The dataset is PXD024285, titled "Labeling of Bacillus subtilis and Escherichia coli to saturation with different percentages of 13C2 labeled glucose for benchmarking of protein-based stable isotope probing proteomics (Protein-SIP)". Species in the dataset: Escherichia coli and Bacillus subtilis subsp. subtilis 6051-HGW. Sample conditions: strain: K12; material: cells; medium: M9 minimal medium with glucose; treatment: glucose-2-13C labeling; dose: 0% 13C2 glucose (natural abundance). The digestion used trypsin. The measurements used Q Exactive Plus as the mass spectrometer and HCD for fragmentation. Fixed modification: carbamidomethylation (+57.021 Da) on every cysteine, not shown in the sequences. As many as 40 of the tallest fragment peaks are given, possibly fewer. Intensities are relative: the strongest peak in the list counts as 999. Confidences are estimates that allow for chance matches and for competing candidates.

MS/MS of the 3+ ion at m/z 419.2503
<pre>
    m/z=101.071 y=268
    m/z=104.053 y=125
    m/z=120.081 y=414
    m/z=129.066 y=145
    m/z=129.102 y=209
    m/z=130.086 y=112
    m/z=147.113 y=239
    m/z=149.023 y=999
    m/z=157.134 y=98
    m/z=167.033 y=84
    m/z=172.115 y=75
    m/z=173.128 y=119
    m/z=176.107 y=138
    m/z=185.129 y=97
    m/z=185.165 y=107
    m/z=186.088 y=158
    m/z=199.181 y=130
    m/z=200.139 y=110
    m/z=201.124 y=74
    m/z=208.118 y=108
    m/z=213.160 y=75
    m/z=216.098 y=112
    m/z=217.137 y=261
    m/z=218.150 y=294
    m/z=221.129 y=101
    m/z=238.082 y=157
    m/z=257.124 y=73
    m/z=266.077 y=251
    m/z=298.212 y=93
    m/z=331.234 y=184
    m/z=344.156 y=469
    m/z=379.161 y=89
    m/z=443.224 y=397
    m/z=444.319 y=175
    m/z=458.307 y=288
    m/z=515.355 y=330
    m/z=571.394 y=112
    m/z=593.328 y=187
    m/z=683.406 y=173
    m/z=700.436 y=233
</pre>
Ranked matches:
#1 TNQVLGQALLAK: confident, 99%
Mods: none; Molecular formula: C55H98N16O17; Precursor error: -0.4 ppm; Matched intensity: 45%; Bond coverage: 9 of 11; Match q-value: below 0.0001; Taxon: Escherichia coli; Measured neutral mass: 1254.729 Da; Residues whose order the peaks leave open: T1-N2, G6-Q7
Identified fragments: {"147.11": "y(1)", "218.15": "y(2)", "331.23": "y(3)", "444.32": "y(4)", "515.36": "y(5)", "700.44": "y(7)", "216.10": "b(2)", "344.16": "b(3)", "443.22": "b(4)", "129.10": "y(1)-H2O", "130.09": "y(1)-NH3", "200.14": "y(2)-H2O", "201.12": "y(2)-NH3", "683.41": "y(7)-NH3", "257.12": "internal-GQA", "298.21": "internal-ALL", "101.07": "imm(Q)"}